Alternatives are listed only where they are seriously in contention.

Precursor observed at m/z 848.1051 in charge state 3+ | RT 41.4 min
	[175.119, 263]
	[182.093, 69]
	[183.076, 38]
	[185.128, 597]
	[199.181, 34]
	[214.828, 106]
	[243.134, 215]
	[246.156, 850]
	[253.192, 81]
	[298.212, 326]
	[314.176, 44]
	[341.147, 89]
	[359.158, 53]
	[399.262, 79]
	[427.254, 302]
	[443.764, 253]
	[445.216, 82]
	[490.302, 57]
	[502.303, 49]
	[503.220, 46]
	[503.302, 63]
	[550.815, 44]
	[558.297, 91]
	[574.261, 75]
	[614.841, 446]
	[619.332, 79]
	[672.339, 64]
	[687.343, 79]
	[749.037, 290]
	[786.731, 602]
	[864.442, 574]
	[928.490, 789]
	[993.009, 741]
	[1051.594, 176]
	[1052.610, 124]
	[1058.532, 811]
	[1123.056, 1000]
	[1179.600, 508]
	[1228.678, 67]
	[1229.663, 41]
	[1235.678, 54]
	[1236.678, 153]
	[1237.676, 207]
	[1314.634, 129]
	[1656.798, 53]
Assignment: ALIEMEKQQQDQVDRNIKEAR
Posterior probability: 0.99
Alternative assignments: none close
Modified residues: none | Molecular formula: C105H180N34O37S | Monoisotopic mass: 2541.2969 Da | Share of listed intensity explained: 84% | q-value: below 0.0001 | Neutral mass: 2541.293 Da | Stretches of unproven order: A1-L2, Q8-D11, V13-D14, R15-E19
Annotation:
y1+	175.12
b2+	185.13
int IE	243.13
y2+	246.16
b3+	298.21
a4+	399.26
b4+	427.25
y7++	443.76
int IEME	503.22
y9++	550.82
b5+	558.30
y10++	614.84
b6+	687.34
y18+++	749.04
y19+++	786.73
y14++	864.44
y15++	928.49
y16++	993.01
y17++	1058.53
y18++	1123.06
y19++	1179.60
y10+	1228.68
b11+	1314.63
b14+	1656.80

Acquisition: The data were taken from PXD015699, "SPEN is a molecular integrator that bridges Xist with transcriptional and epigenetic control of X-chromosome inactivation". Sample: Mus musculus. Sample details: material: nuclear extract; extract: GFP-trap immunoprecipitate. Proteolytic enzyme: trypsin. Mass spectrometer Q Exactive HF-X, fragmentation HCD.